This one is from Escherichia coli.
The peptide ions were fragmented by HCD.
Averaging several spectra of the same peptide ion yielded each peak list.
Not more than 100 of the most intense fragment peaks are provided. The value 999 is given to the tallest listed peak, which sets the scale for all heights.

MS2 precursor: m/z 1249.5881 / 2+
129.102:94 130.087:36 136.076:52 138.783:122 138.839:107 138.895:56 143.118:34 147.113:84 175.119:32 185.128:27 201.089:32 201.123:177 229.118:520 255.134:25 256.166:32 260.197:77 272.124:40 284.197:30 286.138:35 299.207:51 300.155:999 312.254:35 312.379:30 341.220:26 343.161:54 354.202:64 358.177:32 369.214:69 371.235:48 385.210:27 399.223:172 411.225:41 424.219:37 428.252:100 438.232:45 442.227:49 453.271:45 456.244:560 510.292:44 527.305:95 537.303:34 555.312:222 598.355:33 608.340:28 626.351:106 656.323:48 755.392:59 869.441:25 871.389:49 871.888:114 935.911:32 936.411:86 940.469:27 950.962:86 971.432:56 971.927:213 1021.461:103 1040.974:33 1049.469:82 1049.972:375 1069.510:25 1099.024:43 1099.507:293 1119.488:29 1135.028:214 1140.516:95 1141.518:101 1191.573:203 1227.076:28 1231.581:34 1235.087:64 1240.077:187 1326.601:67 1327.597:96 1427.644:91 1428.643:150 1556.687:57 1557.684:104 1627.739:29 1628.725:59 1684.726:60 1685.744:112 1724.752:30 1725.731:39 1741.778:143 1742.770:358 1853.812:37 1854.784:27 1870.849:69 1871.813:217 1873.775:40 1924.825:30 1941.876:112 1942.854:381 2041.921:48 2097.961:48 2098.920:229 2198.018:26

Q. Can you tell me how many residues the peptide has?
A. Residues: 23.

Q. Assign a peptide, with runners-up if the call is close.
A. DLAVGVAEGGAETWCDRELYCLK, almost certain, 99%

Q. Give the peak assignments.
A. y1-H2O 129.102; y1-NH3 130.087; imm(Y) 136.076; y1 147.113; a2 201.123; b2 229.118; int VGV 256.166; y2 260.197; int LAV 284.197; b3 300.155; int LAVG 341.220; b4 399.223; a5 428.252; b5-H2O 438.232; b5 456.244; b6-H2O 537.303; b6 555.312; a7 598.355; b7-H2O 608.340; b7 626.351; b8 755.392; b10 869.441; b11 940.469; b12 1069.510

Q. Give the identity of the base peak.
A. The signal at m/z 300.155 is annotated b3: the first 3 residues (DLA), charge 1+.